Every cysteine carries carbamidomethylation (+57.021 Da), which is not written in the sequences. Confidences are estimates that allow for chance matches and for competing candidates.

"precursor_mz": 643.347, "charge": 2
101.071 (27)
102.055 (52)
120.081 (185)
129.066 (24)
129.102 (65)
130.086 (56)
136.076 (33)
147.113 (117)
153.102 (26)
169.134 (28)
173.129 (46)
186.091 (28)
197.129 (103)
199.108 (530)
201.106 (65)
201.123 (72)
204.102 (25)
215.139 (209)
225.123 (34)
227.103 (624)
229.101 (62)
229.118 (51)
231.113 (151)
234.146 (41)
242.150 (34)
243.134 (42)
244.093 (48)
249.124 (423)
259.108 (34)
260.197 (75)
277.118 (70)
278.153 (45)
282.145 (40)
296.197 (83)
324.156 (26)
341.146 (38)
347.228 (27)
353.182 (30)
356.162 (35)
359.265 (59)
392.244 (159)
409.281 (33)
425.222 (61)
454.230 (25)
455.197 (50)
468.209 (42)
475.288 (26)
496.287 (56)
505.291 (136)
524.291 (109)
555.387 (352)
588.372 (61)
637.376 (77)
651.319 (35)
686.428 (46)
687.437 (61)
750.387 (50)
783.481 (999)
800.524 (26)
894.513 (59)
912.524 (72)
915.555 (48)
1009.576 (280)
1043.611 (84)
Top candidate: Q(+0.98)FPEPMPVVLK (99%)
Modified residues: deamidation on Q1
Elemental formula: C61H96N12O16S
Calculated monoisotopic mass: 1284.6788 Da
From protein: BPI fold-containing family B member 2 (BPIFB2, Q8N4F0)
Residues: 307-317
Species: Homo sapiens
Precursor neutral mass: 1284.679 Da
Order not fixed by the main ion series: Q1-F2, P7-V8
What each peak is:
| m/z | ion |
|---|---|
| 783.481 | y7+ |
| 227.103 | int(PE) |
| 199.108 | int(PE-CO) |
| 249.124 | a2+ |
| 555.387 | y5+ |
| 1009.576 | y9+ |
| 120.081 | immonium F |
| 392.244 | y7++ |
| 505.291 | y9++ |
| 147.113 | y1+ |
| 524.291 | int(PMPVV) |
| 197.129 | int(PV) |
| 296.197 | int(PVV) |
| 637.376 | int(PMPVVL) |
| 260.197 | y2+ |
| 912.524 | y8+ |
| 277.118 | b2+ |
| 129.102 | y1-H2O+ |
| 201.106 | int(PM-CO) |
| 229.101 | int(PM) |
| 425.222 | int(PMPV) |
| 359.265 | y3+ |
| 894.513 | y8-H2O+ |
| 130.086 | y1-NH3+ |
| 496.287 | y9-H2O++ |
| 102.055 | a1+ |
| 455.197 | int(PEPM) |
| 686.428 | y6+ |
| 651.319 | int(PEPMPV) |
| 356.162 | b3-H2O+ |
| 259.108 | b2-H2O+ |
| 409.281 | int(PVVL) |
| 169.134 | int(PV-CO) |
| 324.156 | int(PEP) |

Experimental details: This one is from Homo sapiens. Sample details: material: saliva; clinical group: healthy; fraction: 1. Enzyme: trypsin. Tandem mass spectra were obtained by HCD.